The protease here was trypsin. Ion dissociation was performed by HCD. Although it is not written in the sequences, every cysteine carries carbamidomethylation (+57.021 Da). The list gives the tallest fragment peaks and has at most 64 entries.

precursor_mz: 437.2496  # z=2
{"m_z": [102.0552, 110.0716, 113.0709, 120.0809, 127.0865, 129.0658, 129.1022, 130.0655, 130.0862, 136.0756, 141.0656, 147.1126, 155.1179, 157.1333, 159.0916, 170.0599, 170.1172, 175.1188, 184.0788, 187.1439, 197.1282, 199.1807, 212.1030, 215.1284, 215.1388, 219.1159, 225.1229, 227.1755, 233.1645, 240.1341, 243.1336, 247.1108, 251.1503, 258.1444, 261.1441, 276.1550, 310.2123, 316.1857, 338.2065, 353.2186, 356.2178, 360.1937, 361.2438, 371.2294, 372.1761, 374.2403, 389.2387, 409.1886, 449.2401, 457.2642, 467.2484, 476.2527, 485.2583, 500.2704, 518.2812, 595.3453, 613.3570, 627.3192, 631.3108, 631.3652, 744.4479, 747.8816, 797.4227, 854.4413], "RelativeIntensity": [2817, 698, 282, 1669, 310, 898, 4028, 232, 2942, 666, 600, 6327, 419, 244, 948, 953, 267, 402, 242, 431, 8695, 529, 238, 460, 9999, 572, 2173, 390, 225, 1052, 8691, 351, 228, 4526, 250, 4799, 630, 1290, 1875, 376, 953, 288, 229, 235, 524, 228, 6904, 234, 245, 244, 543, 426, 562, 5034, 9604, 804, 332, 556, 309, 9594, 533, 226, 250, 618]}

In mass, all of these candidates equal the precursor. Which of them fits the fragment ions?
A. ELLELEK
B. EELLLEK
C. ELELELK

Candidate A.

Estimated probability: 98%
Assignments:
| m/z | ion |
|---|---|
| 102.0552 | a1 |
| 129.1022 | y1-H2O |
| 130.0862 | y1-NH3 |
| 147.1126 | y1 |
| 199.1807 | internal-LL-CO |
| 215.1388 | a2 |
| 225.1229 | b2-H2O |
| 227.1755 | internal-LL |
| 243.1336 | b2 |
| 258.1444 | y2-H2O |
| 276.1550 | y2 |
| 316.1857 | y5²⁺ |
| 338.2065 | b3-H2O |
| 356.2178 | b3 |
| 371.2294 | y3-H2O |
| 372.1761 | internal-ELE |
| 389.2387 | y3 |
| 457.2642 | a4 |
| 467.2484 | b4-H2O |
| 485.2583 | b4 |
| 500.2704 | y4-H2O |
| 518.2812 | y4 |
| 613.3570 | y5-H2O |
| 631.3652 | y5 |
| 744.4479 | y6 |